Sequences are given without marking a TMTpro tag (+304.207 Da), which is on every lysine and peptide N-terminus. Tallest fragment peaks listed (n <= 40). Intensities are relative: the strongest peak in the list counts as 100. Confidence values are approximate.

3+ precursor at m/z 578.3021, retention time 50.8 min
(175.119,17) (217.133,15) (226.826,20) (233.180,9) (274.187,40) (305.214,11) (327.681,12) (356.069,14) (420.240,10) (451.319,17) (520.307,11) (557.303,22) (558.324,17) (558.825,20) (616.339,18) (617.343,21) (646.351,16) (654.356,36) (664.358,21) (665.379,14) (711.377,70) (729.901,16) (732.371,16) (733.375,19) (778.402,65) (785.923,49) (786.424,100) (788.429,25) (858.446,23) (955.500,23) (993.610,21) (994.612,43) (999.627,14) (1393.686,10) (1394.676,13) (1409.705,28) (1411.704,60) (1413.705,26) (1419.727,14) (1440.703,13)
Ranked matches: {"SAGGSNPFGPPSTPR": "very strong, 99%"}
Elemental formula: C69[13C]7H118N20[15N]2O24 | Monoisotopic mass: 1731.8865 Da | Precursor mass error: -1.2 ppm | Explained intensity: 32% | Bond coverage: 8 of 14 | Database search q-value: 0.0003 | Source protein: Probable macrolide-specific efflux protein (Bd0708, Q6MPY0) | Protein positions: 303-317 | Precursor neutral mass: 1731.884 Da | Order not shown by the fragments: S1-G3, G4-S5, P11-P14
Fragment annotation:
(175.119,17) [y1] (217.133,15) [none] (226.826,20) [none] (233.180,9) [none] (274.187,40) [none] (305.214,11) [tag ion] (327.681,12) [y6++] (356.069,14) [none] (420.240,10) [none] (451.319,17) [none] (520.307,11) [b3] (557.303,22) [y5] (558.324,17) [none] (558.825,20) [none] (616.339,18) [none] (617.343,21) [none] (646.351,16) [b5-H2O] (654.356,36) [y6] (664.358,21) [b5] (665.379,14) [none] (711.377,70) [y7] (729.901,16) [none] (732.371,16) [none] (733.375,19) [none] (778.402,65) [b6] (785.923,49) [none] (786.424,100) [none] (788.429,25) [none] (858.446,23) [y8] (955.500,23) [y9] (993.610,21) [none] (994.612,43) [none] (999.627,14) [none] (1393.686,10) [none] (1394.676,13) [none] (1409.705,28) [none] (1411.704,60) [none] (1413.705,26) [none] (1419.727,14) [none] (1440.703,13) [none]

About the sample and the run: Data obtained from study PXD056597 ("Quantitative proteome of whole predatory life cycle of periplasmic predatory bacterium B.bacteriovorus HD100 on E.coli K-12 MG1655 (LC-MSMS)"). The specimen is from Bdellovibrio bacteriovorus HD100. Experimental condition: strain: HD100 and K-12 MG1655; material: cell pellet; genotype: wild type; medium: Ca/HEPES buffer. The enzyme used for digestion was trypsin. The instrument used was Orbitrap Fusion Lumos.